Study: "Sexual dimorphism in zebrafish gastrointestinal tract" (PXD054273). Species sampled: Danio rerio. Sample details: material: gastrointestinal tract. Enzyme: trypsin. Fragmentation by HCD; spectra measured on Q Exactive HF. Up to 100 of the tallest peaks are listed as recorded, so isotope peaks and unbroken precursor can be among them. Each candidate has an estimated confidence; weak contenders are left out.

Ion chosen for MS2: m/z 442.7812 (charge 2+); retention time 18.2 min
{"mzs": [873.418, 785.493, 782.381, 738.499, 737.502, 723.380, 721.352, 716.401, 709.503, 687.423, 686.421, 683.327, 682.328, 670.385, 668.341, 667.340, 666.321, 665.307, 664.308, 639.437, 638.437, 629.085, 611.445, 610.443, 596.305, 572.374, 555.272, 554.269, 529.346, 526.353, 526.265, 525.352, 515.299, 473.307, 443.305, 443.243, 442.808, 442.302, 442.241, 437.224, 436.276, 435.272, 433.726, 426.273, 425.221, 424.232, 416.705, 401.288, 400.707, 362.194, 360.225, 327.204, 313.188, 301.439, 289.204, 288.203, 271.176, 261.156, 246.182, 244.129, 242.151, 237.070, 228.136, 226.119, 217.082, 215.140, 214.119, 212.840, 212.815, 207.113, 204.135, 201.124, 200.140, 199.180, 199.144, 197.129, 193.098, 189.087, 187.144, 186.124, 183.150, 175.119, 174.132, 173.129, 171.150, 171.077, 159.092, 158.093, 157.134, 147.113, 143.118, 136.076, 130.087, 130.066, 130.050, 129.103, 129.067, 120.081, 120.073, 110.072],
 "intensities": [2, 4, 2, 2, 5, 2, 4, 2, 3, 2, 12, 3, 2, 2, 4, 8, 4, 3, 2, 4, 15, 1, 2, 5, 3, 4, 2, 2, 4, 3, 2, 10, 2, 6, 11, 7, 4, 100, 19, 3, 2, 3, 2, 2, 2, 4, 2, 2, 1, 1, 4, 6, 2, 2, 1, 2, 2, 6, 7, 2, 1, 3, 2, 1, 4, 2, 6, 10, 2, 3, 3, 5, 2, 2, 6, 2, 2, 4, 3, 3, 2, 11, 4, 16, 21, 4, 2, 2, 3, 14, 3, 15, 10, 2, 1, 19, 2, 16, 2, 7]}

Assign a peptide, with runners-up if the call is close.
VVNVLVNK
ID confidence: 0.99

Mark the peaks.
129.10 = y1-H2O+; 130.09 = y1-NH3+; 147.11 = y1+; 171.15 = a2+; 199.14 = b2+; 244.13 = y2-NH3+; 261.16 = y2+; 313.19 = b3+; 327.20 = NVL internal; 360.23 = y3+; 426.27 = VNVL internal; 473.31 = y4+; 572.37 = y5+; 686.42 = y6+; 687.42 = y6+ isotope; 785.49 = y7+